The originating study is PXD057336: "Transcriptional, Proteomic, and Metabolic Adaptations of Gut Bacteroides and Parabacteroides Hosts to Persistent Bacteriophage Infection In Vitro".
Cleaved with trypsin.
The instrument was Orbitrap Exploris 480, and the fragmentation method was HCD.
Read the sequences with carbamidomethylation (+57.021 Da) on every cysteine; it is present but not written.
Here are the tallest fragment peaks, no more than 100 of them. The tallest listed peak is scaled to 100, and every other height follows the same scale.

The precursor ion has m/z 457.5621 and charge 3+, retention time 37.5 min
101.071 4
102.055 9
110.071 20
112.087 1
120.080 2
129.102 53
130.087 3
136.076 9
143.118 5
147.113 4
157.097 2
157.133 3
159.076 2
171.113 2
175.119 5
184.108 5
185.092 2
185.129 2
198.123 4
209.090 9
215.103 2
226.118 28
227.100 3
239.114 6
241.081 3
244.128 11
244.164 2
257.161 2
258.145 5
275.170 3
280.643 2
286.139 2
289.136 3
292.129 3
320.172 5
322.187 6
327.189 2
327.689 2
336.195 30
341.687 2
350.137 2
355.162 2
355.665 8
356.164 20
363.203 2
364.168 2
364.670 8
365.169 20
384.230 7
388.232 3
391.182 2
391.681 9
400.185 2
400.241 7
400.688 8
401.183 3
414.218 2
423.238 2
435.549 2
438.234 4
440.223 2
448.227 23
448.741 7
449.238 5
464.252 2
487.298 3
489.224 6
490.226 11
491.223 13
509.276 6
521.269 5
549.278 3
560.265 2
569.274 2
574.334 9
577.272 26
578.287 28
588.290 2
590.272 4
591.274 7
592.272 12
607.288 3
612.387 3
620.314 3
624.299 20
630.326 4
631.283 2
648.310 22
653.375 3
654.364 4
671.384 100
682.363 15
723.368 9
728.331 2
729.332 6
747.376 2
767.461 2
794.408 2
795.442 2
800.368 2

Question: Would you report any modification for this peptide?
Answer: No modification to report.

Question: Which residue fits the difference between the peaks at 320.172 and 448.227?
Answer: They sit 128.055 apart, and that matches glutamine (Q) (residue mass 128.059).

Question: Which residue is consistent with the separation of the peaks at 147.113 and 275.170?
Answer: Gap of 128.057 observed, consistent with residue mass 128.059 for glutamine (Q).

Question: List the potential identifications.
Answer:
* RYQEAVDAYQK (99%)

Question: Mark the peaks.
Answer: 147.113: y1, 275.170: y2, 438.234: y3, 509.276: y4, 624.299: y5, 723.368: y6, 794.408: y7, 320.172: b2, 448.227: b3, 577.272: b4, 289.136: b4++, 648.310: b5, 747.376: b6, 129.102: y1-H2O, 130.087: y1-NH3, 257.161: y2-H2O, 258.145: y2-NH3, 631.283: b5-NH3, 549.278: a4, 620.314: a5, 101.071: Imm-Q, 102.055: Imm-E, 112.087: Imm-R-NH3, 136.076: Imm-Y
Apparently also in the isolation window: IGRGPGSGLGGTSTR, 3+, precursor 458.25. Ions: 171.113: b2, 175.119: y1, 521.269: y5, 578.287: y6, 682.363: b8, 795.442: b9